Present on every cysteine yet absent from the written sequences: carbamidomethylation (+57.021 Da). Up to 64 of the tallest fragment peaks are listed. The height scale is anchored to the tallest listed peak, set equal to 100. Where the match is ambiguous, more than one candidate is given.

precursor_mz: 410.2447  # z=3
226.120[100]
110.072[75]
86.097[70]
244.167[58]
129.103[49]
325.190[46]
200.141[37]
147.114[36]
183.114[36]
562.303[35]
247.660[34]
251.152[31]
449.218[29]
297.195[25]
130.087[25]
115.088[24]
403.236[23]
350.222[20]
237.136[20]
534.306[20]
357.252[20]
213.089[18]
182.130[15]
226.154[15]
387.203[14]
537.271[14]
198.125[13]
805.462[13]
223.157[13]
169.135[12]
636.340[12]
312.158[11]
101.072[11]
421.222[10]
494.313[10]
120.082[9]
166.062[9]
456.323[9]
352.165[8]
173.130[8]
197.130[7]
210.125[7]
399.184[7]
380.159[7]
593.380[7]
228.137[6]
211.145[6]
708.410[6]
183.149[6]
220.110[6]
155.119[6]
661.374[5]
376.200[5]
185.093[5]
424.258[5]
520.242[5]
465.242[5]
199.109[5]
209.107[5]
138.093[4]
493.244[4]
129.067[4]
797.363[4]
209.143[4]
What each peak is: {"Imm-L/I": 86.097, "Imm-Q": 101.072, "Imm-H": 110.072, "y1-H2O": 129.103, "y1-NH3": 130.087, "y1": 147.114, "a2": 169.135, "int(LP-CO)": 183.149, "int(PD-CO)": 185.093, "b2": 197.130, "int(PQ-CO)": 198.125, "int(QV-CO)": 200.141, "int(VH-CO)": 209.143, "int(LP)": 211.145, "int(PD)": 213.089, "int(HL-CO)": 223.157, "int(PQ)": 226.120, "int(QV)": 228.137, "int(VH)": 237.136, "y2": 244.167, "y4^2+": 247.660, "int(HL)": 251.152, "y5^2+": 297.195, "int(VPD)": 312.158, "b3": 325.190, "int(VHL)": 350.222, "int(DVH)": 352.165, "y3": 357.252, "y7^2+": 403.236, "b4": 424.258, "int(PDVH)": 449.218, "y4": 494.313, "int(PQVPD)": 537.271, "int(PDVHL)": 562.303, "y5": 593.380, "b6": 636.340, "y6": 708.410, "y7": 805.462}
Rank 1: VPQVPDVHLPK (prob. 99%)
Mass error: +12.0 ppm
Intensity explained: 79%
Cleavages seen: 9 of 10
Neutral mass: 1227.712 Da

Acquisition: Species in the dataset: Rattus norvegicus and Cavia porcellus. Whole cochlear tissue from healthy guinea pigs and rats was profiled by label-free proteomics to build a cochlear proteome for each species and to compare protein expression between left and right ears. Proteins were separated by SDS-PAGE and gel slices analysed separately; only a subset of gel-slice runs from one animal per species is present here. Experimental condition: run type: fraction series; material: cochlea (whole tissue); health: healthy; extract: SDS-PAGE in-gel trypsin digest; fraction: gel slice 2. Digest: trypsin. MS2 spectra: HCD, acquired on Q Exactive.